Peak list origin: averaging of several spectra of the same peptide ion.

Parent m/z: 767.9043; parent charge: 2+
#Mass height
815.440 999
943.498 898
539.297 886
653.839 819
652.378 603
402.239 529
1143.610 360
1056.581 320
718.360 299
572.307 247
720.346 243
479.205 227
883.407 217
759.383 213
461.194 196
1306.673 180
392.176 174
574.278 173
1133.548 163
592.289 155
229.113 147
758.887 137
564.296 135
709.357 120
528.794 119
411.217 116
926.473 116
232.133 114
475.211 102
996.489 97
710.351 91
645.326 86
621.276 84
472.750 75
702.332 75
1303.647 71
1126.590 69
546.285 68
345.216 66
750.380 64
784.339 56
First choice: VEYSLQYIHGIGR
Probability: 0.99
PTMs: none; Monoisotopic mass: 1533.7940 Da; Bond coverage: 11 of 12
Marked peaks: 229.11 = b2 | 345.22 = y3 | 392.18 = b3 | 402.24 = y4 | 461.19 = b4-H2O | 479.21 = b4 | 528.79 = y9^2 | 539.30 = y5 | 564.30 = a5 | 572.31 = y10^2 | 574.28 = b5-H2O | 592.29 = b5 | 645.33 = y11-NH3^2 | 652.38 = y6 | 653.84 = y11^2 | 702.33 = b6-H2O | 709.36 = y12-H2O^2 | 718.36 = y12^2 | 720.35 = b6 | 758.89 = parent-H2O^2 | 759.38 = parent-NH3^2 | 815.44 = y7 | 883.41 = b7 | 926.47 = y8-NH3 | 943.50 = y8 | 996.49 = b8 | 1056.58 = y9 | 1126.59 = y10-NH3 | 1133.55 = b9 | 1143.61 = y10 | 1303.65 = b11 | 1306.67 = y11

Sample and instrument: Origin (species): Zea mays. Fragmentation was done with CID.